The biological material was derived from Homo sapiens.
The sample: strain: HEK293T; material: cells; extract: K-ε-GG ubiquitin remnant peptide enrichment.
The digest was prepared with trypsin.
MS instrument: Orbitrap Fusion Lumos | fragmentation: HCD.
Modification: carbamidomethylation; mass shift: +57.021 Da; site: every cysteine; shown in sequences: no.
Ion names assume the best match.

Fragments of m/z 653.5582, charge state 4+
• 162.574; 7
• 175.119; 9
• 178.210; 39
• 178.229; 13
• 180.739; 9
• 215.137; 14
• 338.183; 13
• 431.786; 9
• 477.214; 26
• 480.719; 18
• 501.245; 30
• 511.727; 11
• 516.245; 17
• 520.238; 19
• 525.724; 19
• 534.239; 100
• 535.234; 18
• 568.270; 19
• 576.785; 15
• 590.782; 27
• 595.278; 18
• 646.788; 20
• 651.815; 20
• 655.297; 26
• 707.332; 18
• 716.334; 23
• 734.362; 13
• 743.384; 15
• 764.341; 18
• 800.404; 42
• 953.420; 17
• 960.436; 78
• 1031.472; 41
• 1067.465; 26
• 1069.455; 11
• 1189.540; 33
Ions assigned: 175.12 (y1 +R); 338.18 (y2 +Y); 501.25 (y3 +Y); 743.38 (y4 +K(gg)); 800.40 (y5 +G); 960.44 (y6 +C); 480.72 (y6 2+); 1031.47 (y7 +A); 516.25 (y7 2+); 1189.54 (y9 +GT); 595.28 (y9 2+); 651.82 (y10 2+ +L); 716.33 (y11 2+ +E); 953.42 (b9); 477.21 (b9 2+); 1067.47 (b10 +N); 534.24 (b10 2+); 590.78 (b11 2+ +I); 655.30 (b12 2+ +E); 707.33 (y11-H2O 2+); 764.34 (b7-H2O); 525.72 (b10-NH3 2+); 646.79 (b12-NH3 2+)
Candidates: {"TGVHHYSGNNIELGTACGK(gg)YYR": "99%"}
PTMs: a diglycine remnant of ubiquitin on K19 | Chemical formula: C112H167N35O36S | Theoretical neutral mass: 2610.2034 Da | Precursor mass error: +0.1 ppm | Bonds covered: 12 of 21 | Stretches of unproven order: T1-N9, G14-T15